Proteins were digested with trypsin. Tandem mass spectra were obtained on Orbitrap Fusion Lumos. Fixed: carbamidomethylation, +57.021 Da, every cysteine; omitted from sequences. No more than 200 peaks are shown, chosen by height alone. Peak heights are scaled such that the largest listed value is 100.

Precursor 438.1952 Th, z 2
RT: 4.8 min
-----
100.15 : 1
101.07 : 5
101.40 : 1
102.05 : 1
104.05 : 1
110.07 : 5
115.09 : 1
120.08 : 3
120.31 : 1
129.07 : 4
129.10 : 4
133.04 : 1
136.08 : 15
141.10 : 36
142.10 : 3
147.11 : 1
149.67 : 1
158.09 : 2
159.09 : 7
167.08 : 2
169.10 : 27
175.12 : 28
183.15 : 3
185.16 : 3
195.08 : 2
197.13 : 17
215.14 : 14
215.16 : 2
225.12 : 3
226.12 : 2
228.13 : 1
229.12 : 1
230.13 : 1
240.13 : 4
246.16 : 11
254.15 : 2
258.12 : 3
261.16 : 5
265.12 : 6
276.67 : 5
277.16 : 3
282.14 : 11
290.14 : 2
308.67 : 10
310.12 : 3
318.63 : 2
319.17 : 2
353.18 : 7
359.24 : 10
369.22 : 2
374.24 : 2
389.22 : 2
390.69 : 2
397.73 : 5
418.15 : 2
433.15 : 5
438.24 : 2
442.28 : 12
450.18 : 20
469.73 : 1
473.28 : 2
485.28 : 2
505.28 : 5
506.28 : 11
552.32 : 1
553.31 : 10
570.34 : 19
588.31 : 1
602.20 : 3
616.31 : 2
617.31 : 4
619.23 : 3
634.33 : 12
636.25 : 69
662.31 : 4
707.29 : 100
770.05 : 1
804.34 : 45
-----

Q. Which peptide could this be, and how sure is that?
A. APAWCDR
Confidence: high
Close rivals: none in contention

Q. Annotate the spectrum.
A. 175.12 = y(1), 290.14 = y(2), 450.18 = y(3), 636.25 = y(4), 318.63 = y(4)++, 707.29 = y(5), 804.34 = y(6), 169.10 = b(2), 240.13 = b(3), 158.09 = y(1)-NH3, 433.15 = y(3)-NH3, 619.23 = y(4)-NH3, 310.12 = y(4)-NH3++, 141.10 = a(2), 230.13 = internal-AW-CO, 258.12 = internal-AW, 133.04 = imm C(cam), 159.09 = imm W, 142.10 = a(2) iso1

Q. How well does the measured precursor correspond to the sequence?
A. Error in ppm: +0.3 (calculated m/z 438.1951).

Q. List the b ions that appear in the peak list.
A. b2 and b3.

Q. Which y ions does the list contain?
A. y1, y2, y3, y4, y5 and y6.

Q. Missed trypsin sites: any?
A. Zero missed sites.